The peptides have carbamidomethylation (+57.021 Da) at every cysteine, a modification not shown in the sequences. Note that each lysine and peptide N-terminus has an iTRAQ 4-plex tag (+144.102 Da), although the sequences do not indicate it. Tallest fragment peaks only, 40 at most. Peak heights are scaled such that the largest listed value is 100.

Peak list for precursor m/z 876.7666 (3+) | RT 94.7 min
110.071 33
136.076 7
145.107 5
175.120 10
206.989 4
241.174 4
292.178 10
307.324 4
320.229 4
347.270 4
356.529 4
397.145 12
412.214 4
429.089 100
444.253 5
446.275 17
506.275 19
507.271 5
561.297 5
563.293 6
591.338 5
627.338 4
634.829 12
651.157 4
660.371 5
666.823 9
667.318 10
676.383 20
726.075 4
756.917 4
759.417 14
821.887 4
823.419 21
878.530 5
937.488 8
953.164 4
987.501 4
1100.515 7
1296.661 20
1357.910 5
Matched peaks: y1+ (175.120), y4+ (446.275), y5+ (561.297), y6+ (660.371), y7++ (412.214), y11+ (1296.661), b1+ (292.178), b3+ (506.275), b4+ (563.293), b5+ (676.383), b6+ (823.419), b11++ (666.823), b6-CH4SO+ (759.417), int. HSGD (397.145), immonium H (110.071), immonium Y (136.076)
Best match: FVDGLM[+15.9949]IHSGDPVNYYVDTAVR
ID confidence: near certain
Elemental formula: C115[13C]3H178N29[15N]O36S | Calculated mass: 2627.2812 Da | Share of listed intensity explained: 49% | Cleavages seen: 11 of 21 | Protein match: Small ribosomal subunit protein uS3 (RPS3, P23396) | Location: 152-173 | Taxon: Homo sapiens | Observed mass: 2627.278 Da

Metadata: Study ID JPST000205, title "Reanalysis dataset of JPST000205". This sample is of Homo sapiens origin. Sample details: strain: HCT116; material: cells; health: colorectal cancer; itraq mix: metastatic clone (116, 117) vs non-metastatic parent clone (114, 115). Cleaved with trypsin. Recorded on LTQ Orbitrap Velos.